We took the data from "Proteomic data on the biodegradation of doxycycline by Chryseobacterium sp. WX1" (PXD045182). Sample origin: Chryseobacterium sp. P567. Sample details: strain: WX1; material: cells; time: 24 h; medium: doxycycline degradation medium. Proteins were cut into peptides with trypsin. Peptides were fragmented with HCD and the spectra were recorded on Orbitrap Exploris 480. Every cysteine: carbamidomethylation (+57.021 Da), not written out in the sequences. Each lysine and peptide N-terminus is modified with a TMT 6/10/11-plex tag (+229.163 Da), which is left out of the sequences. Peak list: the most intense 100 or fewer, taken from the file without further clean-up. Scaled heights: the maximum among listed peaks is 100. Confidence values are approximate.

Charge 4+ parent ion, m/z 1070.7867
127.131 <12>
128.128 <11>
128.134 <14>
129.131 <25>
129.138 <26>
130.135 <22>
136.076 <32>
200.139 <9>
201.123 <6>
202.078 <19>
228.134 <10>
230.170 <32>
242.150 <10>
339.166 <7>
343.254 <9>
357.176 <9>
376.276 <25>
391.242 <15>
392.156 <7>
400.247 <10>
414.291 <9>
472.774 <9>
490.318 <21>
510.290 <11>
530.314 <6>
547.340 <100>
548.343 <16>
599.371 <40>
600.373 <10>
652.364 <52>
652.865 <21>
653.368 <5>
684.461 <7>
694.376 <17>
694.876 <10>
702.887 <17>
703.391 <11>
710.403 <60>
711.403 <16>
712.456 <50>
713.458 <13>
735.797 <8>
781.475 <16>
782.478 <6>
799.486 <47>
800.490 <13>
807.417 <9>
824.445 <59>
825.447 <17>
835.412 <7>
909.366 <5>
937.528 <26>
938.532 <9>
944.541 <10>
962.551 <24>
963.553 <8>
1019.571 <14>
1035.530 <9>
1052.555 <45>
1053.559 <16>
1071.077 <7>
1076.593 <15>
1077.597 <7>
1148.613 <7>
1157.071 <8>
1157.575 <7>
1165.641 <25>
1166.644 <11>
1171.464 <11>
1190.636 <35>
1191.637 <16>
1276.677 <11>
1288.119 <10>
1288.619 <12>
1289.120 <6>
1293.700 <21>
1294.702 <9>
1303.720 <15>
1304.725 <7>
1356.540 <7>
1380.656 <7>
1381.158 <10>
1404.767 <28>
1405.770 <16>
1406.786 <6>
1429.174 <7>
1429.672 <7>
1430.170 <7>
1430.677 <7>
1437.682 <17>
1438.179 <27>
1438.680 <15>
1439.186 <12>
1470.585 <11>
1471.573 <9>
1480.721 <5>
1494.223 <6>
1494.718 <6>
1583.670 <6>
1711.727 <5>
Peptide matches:
1. LAGQISYGGNLTPTANDHTGDFDGQNIQLDLNYGNK - 0.99
Modified residues: only the fixed ones
Chemical formula: C180[13C]8H289N49[15N]2O63
Theoretical neutral mass: 4279.1187 Da
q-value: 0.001
Protein: TonB-dependent receptor (EU348_15455, A0A411DQA8)
Protein positions: 189-224
Measured neutral mass: 4279.118 Da
Order taken from the database: G3-Q4, P13-D21, F22-D23, G24-Q25
Annotation:
y3 547.340
y4 710.403
y5 824.445
b5 712.456
b6 799.486
y7 1052.555
b4 599.371
b10 1190.636
imm(Y) 136.076
tag ion 230.170
b12 1404.767
b26 2+ 13C 1438.179
y6 937.528
reporter ion 129.138
reporter ion 129.131
y1 376.276
y8 1165.641
b7 962.551
reporter ion 130.135
y2 490.318
y9 1293.700
b26 2+ 1437.682
y5 13C 825.447
y3 13C 548.343
b10 13C 1191.637
y4 13C 711.403
b6-H2O 781.475
y7 13C 1053.559
b12 13C 1405.770
b9 1076.593
b26 2+ 13C2 1438.680
b11 1303.720
b8 1019.571
reporter ion 128.134
b5 13C 713.458
b6 13C 800.490
b26 2+ 13C3 1439.186
reporter ion 127.131
b23 2+ 13C 1288.619
y9-NH3 1276.677
reporter ion 128.128
y8 13C 1166.644
internal QI 242.150
b23 2+ 1288.119
b25 2+ 13C 1381.158
b4 13C 600.373
internal NL 228.134
b7-H2O 944.541
y5-NH3 807.417
y7-NH3 1035.530
internal NL-CO 200.139
b1 343.254
internal QLD 357.176
y6 13C 938.532
b2 414.291
y9 13C 1294.702
b7 13C 963.553
b21 2+ 1157.071
b11 13C 1304.725
internal YGGN 392.156
y8-NH3 1148.613
b21 2+ 13C 1157.575
a5 684.461
b25 2+ 1380.656
b9 13C 1077.597
b27 2+ 1494.223
y3-NH3 530.314
b27 2+ 13C 1494.718
b23 2+ 13C2 1289.120
internal IS 201.123
b6-H2O 13C 782.478